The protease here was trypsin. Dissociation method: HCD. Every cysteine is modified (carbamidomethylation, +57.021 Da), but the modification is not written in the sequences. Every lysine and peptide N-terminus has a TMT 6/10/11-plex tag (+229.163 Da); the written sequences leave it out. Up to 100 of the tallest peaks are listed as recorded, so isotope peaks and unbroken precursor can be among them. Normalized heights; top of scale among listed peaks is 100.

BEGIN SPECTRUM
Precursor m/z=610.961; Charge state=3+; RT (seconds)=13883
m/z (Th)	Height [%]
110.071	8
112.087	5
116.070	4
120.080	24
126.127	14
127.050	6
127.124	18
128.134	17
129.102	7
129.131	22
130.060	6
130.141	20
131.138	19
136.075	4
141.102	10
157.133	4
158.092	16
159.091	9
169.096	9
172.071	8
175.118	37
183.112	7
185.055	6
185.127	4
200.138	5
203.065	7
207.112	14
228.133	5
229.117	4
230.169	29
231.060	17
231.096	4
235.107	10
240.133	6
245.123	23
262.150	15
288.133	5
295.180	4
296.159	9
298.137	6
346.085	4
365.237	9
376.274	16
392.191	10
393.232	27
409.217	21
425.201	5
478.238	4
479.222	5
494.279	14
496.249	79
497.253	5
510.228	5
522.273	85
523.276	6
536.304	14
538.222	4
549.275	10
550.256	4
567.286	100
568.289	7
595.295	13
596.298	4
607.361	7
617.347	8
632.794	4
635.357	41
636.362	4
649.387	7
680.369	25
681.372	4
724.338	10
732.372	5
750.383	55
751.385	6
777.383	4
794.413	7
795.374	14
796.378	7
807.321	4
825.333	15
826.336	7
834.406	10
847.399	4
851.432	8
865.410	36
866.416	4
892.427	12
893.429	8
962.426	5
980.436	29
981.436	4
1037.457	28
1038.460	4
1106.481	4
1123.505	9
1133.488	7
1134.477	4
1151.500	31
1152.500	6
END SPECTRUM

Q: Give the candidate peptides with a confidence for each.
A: YELDDDGNLASFSR (near certain, 99%)

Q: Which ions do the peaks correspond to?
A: 112.087 (immonium R-NH3), 120.080 (immonium F), 126.127 (reporter ion), 127.124 (reporter ion), 128.134 (reporter ion), 129.131 (reporter ion), 130.141 (reporter ion), 131.138 (reporter ion), 136.075 (immonium Y), 157.133 (int LA-CO), 158.092 (y1-NH3), 172.071 (int GN), 175.118 (y1), 185.127 (int LA), 200.138 (int NL-CO), 203.065 (int DD-CO), 207.112 (int SF-CO), 228.133 (int NL), 229.117 (int LD), 230.169 (tag ion), 231.060 (int DD), 235.107 (int SF), 245.123 (y2-NH3), 262.150 (y2), 346.085 (int DDD), 365.237 (a1), 392.191 (y3-NH3), 393.232 (b1), 409.217 (y3), 478.238 (y4-H2O), 479.222 (y4-NH3), 494.279 (a2), 496.249 (y4), 497.253 (y4 13C), 522.273 (b2), 523.276 (b2 13C), 549.275 (y5-H2O), 550.256 (y5-NH3), 567.286 (y5), 568.289 (y5 13C), 607.361 (a3), 617.347 (b3-H2O), 635.357 (b3), 636.362 (b3 13C), 680.369 (y6), 681.372 (y6 13C), 732.372 (b4-H2O), 750.383 (b4), 751.385 (b4 13C), 777.383 (y7-NH3), 794.413 (y7), 834.406 (y8-NH3), 847.399 (b5-H2O), 851.432 (y8), 865.410 (b5), 866.416 (b5 13C), 962.426 (b6-H2O), 980.436 (b6), 981.436 (b6 13C), 1037.457 (b7), 1038.460 (b7 13C), 1123.505 (a8), 1133.488 (b8-H2O), 1134.477 (b8-NH3), 1151.500 (b8), 1152.500 (b8 13C)

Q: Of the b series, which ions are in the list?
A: b1, b2, b3, b4, b5, b6, b7 and b8.